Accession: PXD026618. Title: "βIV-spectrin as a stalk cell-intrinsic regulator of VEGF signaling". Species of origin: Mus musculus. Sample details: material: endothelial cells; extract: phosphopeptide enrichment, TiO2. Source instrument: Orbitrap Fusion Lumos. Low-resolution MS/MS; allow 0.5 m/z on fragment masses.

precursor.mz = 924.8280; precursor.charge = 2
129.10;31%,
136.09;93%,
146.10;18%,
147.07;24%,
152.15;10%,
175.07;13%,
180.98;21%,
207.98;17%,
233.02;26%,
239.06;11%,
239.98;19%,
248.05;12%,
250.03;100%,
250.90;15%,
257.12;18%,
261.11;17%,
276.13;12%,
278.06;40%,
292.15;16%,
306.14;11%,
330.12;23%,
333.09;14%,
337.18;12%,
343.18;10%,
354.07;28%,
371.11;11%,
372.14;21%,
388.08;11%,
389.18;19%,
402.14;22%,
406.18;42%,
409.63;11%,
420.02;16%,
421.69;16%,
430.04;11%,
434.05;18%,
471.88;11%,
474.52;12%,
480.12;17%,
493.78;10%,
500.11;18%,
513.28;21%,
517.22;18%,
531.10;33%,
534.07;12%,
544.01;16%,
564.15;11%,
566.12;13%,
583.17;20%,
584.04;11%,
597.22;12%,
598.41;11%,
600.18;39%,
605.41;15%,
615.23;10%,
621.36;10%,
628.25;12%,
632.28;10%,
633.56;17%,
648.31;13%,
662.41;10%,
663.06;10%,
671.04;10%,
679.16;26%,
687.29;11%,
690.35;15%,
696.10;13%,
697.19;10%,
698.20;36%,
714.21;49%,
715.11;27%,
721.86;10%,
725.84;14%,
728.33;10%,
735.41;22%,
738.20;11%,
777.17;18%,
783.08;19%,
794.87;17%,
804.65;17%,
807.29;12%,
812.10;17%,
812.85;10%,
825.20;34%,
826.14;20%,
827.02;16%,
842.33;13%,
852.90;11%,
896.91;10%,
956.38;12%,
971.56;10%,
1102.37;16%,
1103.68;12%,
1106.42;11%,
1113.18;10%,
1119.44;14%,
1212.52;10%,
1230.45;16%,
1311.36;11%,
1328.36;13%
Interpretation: NYQQNYQNS(+79.97)ES(+79.97)GEK, 0.95
Intensity explained: 31%; Protein: Y-box-binding protein 1 (Ybx1, P62960); Observed mass: 1847.641 Da; Order taken from the database: N1-Y2, Y6-E10
Peaks accounted for: y1-18 (129.10); Y immonium (136.09); y1 (147.07); a2 (250.03); b2-17 (261.11); y2 (276.13); b2 (278.06); y3 (333.09); b3-18 (388.08); b3-17 (389.18); y4-98 (402.14); b3 (406.18); y4 (500.11); b4-17 (517.22); y5-98 (531.10); b4 (534.07); b5 (648.31); y6-98 (698.20)